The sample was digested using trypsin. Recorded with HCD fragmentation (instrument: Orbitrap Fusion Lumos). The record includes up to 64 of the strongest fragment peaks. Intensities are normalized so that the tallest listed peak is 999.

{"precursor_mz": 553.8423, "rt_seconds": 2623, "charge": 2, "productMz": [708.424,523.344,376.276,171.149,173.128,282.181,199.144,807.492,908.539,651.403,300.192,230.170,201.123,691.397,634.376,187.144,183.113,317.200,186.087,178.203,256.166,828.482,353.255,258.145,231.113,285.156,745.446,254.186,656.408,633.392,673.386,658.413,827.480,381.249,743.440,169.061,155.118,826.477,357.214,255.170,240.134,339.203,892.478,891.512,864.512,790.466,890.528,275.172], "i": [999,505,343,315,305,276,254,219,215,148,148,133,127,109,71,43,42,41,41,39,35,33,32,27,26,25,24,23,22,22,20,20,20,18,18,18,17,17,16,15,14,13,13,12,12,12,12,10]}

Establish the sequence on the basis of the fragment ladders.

Converting the precursor at m/z 553.8423 (2+) to neutral mass gives 1105.670 Da.

Beginning at water plus a proton (19.018), read the y ions from the C-terminus:
y1 376.276: +357.258 = K(+229.16)
y2 523.344: +147.068 = F
y3 651.403: +128.059 = Q
y4 708.424: +57.021 = G
y5 807.492: +99.068 = V
y6 908.539: +101.047 = T
From the final y ion to the whole peptide (MH+): 198.14 = perhaps V + V

b ladder (N-terminus first), start = proton (1.007):
b2 199.144: +198.137 = perhaps V + V
b3 300.192: +101.048 = T

Result: <gap 198.137>TVGQFK[TMT6plex], incomplete where a mass is shown.

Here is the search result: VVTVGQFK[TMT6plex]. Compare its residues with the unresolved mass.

198.137 = VV (calculated 198.137)
The whole peptide comes to 1105.670 Da, against 1105.670 measured.

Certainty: firm
Peaks accounted for:
- 708.424: y4
- 523.344: y2
- 376.276: y1
- 171.149: a2
- 173.128: int(VT-CO)
- 282.181: b3-H2O
- 199.144: b2
- 807.492: y5
- 908.539: y6
- 651.403: y3
- 300.192: b3
- 230.170: intact tag
- 201.123: int(VT)
- 691.397: y4-NH3
- 634.376: y3-NH3
- 183.113: int(VT-H2O)
- 186.087: int(GQ)
- 258.145: int(TVG)
- 285.156: int(VGQ)
- 633.392: y3-H2O
- 381.249: b4-H2O
- 357.214: int(VTVG)
- 240.134: int(TVG-H2O)
- 891.512: y6-NH3
- 790.466: y5-NH3
- 890.528: y6-H2O